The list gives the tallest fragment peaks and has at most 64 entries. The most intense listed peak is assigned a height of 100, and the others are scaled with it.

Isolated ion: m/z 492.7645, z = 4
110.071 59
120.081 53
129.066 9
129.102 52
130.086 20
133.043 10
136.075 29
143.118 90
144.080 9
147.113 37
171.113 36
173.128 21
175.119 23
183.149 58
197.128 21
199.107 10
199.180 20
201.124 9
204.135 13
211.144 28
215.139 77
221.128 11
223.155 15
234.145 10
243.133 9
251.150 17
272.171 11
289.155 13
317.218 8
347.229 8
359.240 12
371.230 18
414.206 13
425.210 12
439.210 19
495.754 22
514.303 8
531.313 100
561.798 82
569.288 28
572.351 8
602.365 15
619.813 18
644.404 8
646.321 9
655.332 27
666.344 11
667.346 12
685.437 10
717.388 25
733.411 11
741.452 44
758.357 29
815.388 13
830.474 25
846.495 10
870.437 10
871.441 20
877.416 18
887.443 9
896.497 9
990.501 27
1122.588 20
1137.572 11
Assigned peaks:
imm. H	110.071
y1-H2O	129.102
y1-NH3	130.086
a2	143.118
y1	147.113
b2	171.113
y9(2+)	561.798
y7	896.497
y9	1122.588
Shortlist:
1) LGSSSLTSIPEEVREHVK (0.60)
Observed mass: 1967.029 Da

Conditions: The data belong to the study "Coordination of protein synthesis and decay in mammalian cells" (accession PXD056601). Sampled organism(s): Mus musculus. FASP digestion (TCEP reduction, iodoacetamide alkylation, trypsin/LysC), C18 StageTip desalting; nanoLC on 50 cm C18 column, 150 min gradient, Orbitrap Exploris 480, data-dependent HCD acquisition, label-free quantification. Digestion enzyme: trypsin. Fragmentation: HCD; instrument: Orbitrap Exploris 480.